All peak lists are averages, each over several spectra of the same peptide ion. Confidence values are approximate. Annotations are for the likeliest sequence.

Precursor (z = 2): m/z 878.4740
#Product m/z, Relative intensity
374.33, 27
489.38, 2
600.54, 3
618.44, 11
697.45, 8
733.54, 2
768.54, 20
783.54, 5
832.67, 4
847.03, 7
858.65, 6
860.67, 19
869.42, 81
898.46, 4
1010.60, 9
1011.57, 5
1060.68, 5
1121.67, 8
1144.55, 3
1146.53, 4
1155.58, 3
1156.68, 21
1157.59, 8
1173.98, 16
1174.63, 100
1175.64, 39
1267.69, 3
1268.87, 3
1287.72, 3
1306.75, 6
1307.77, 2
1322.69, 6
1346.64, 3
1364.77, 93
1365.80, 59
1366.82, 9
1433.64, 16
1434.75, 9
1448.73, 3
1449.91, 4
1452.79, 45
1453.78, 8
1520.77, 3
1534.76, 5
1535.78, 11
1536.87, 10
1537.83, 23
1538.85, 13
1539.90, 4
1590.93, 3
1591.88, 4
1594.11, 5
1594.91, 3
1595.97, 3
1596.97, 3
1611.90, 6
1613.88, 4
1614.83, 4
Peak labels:
489.38,b2
618.44,b3
697.45,y3
768.54,y4
869.42,precursor-H2O^2
1010.60,y6
1011.57,y6 M+1
1121.67,y7-NH3
1156.68,b8-H2O
1174.63,b8
1175.64,b8 M+1
1267.69,y8
1268.87,y8 M+1
1287.72,b9-H2O
1364.77,y9
1365.80,y9 M+1
Proposed sequence: (+304.21)-SPEQIEADMK(+304.21)
Reliability: 99%
Chemical formula: C61[13C]14H126N18[15N]2O25S
Calculated mass: 1754.9334 Da
Explained intensity: 58%
Protein: ATP-dependent Clp protease proteolytic subunit-related protein 4, chloroplastic (CLPR4, Q8LB10)
Location: 255-264
Protein's organism: Arabidopsis thaliana

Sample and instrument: Biological source: Arabidopsis thaliana. Ions fragmented via CID. Fragment m/z values are accurate only to about 0.5.